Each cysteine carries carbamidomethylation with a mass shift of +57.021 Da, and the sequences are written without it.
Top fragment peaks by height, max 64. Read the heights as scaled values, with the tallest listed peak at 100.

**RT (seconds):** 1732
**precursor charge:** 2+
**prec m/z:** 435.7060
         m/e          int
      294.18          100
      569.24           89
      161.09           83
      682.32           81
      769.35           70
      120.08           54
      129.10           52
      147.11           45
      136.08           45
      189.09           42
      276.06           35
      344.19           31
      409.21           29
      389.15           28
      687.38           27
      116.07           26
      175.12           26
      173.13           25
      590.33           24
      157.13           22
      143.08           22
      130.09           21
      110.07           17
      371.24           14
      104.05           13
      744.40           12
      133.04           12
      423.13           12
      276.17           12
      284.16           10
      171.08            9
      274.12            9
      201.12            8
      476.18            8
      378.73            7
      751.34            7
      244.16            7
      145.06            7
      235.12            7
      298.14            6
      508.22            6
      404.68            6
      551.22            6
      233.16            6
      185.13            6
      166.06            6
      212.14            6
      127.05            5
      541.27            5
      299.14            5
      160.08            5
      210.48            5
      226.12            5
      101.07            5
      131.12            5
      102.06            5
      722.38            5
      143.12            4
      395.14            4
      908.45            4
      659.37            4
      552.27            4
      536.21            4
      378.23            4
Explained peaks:
147.11,y1
294.18,y2
409.21,y3
569.24,y4
682.32,y5
769.35,y6
189.09,b2
129.10,y1-H2O
130.09,y1-NH3
276.17,y2-H2O
551.22,y4-H2O
751.34,y6-H2O
171.08,b2-H2O
284.16,b3-H2O
161.09,a2
173.13,int. SL-CO
201.12,int. SL
274.12,int. LC
276.06,int. CD
389.15,int. LCD
423.13,int. CDF
476.18,int. SLCD
536.21,int. LCDF
120.08,immonium F
133.04,immonium C(cam)
Proposed peptide: TSLCDFK
Confidence in the match: high
Also possible: -
Elemental formula: C37H59N9O13S | Calculated mass: 869.3953 Da | Explained intensity: 67% | Bonds covered: 6 of 6 | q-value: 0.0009 | Observed mass: 869.397 Da | Order not shown by the fragments: none

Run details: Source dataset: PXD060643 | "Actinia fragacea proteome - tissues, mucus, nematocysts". The sample was sourced from Actinia fragacea. Experimental condition: material: nematocysts; extract: SDT buffer protein extract, trypsin digest. Cleavage enzyme: trypsin. For these measurements the instrument was Q Exactive HF.